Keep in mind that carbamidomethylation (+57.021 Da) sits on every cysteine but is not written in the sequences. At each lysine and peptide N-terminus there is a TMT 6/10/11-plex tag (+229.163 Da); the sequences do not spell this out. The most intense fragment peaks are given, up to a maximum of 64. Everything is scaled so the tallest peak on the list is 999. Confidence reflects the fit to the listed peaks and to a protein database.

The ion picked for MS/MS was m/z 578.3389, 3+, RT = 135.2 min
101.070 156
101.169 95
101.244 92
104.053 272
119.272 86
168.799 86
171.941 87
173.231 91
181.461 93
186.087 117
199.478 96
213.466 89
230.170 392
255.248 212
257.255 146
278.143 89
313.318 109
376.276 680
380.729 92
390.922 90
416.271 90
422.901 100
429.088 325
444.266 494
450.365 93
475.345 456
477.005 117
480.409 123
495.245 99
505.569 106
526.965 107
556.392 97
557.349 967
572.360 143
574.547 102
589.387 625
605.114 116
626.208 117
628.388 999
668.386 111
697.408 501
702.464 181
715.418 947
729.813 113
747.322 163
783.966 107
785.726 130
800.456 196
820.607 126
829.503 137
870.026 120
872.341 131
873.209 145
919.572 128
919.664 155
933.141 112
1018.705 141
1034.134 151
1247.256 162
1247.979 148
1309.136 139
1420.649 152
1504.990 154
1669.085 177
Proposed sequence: DVLASMGQLNVK
P(correct): 99%
Lower-ranked matches: n/a
Calculated monoisotopic mass: 1731.9959 Da
Intensity explained: 53%
Protein match: Myosin light chain 11 (A0A3Q2FSX3)
Position in protein: 54-65
Precursor neutral mass: 1731.995 Da
Order not shown by the fragments: D1-V2, M6-Q8
Annotation:
* 101.070 = Imm-Q
* 104.053 = Imm-M
* 186.087 = int. GQ
* 230.170 = cleaved tag
* 376.276 = y1
* 416.271 = a2
* 444.266 = b2
* 475.345 = y2
* 557.349 = b3
* 572.360 = y3-NH3
* 589.387 = y3
* 628.388 = b4
* 697.408 = b5-H2O
* 702.464 = y4
* 715.418 = b5

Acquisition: Sample: Cyprinodon variegatus. Recorded for this sample: run type: fraction series; material: liver; sex: male; TMT mix: 5 ethinyl estradiol 100 ng/L pools and 5 solvent control (DMSO) pools; time: 7 days exposure. Enzyme: trypsin. Mass spectrometer: LTQ Orbitrap Elite.